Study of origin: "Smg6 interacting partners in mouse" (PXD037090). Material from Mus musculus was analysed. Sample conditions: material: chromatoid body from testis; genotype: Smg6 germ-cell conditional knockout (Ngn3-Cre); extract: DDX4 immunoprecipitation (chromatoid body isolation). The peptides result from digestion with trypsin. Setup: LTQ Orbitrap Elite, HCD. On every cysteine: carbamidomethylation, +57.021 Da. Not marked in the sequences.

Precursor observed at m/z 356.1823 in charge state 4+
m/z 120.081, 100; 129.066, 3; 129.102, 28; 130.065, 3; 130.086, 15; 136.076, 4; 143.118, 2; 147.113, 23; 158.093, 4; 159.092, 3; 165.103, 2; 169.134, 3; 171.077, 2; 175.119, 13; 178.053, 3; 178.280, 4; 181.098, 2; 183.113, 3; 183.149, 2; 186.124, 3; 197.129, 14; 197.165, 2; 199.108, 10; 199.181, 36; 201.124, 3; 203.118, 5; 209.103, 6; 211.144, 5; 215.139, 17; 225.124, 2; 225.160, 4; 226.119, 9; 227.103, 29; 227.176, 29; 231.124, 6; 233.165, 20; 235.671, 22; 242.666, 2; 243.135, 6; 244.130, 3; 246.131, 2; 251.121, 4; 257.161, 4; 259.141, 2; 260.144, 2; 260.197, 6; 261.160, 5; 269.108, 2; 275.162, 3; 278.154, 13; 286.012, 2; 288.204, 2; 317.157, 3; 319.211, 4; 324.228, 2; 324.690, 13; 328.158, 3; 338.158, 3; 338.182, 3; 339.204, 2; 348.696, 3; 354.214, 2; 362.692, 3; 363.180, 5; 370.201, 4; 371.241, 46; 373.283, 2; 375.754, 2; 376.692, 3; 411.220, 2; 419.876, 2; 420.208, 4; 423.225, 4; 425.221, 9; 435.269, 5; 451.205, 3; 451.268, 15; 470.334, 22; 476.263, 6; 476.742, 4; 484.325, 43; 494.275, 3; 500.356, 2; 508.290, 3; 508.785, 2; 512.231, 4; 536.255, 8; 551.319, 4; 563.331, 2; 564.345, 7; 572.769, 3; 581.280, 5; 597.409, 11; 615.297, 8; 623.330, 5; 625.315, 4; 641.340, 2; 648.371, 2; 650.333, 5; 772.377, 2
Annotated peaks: 147.11 y1, 278.15 y2, 425.22 y3, 650.33 y5, 581.28 y9++, 261.16 b2, 641.34 b5, 772.38 b6, 129.10 y1-H2O, 130.09 y1-NH3, 260.14 y2-H2O, 536.26 y4-NH3, 317.16 y5-NH3++, 451.21 y7-NH3++, 572.77 y9-NH3++, 244.13 b4-NH3++, 623.33 b5-H2O, 233.17 a2, 494.28 internal-LDKH, 512.23 internal-DKHM, 120.08 F immonium
Candidates, best first:
* FLDKHMPQFMK (99%)
Modified residues: none | Molecular formula: C66H100N16O15S2 | Explained intensity: 32% | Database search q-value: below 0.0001 | Protein: Oligoribonuclease, mitochondrial (Rexo2, Q9D8S4) | Observed mass: 1420.700 Da | Stretches of unproven order: F1-L2, D3-H5, P7-Q8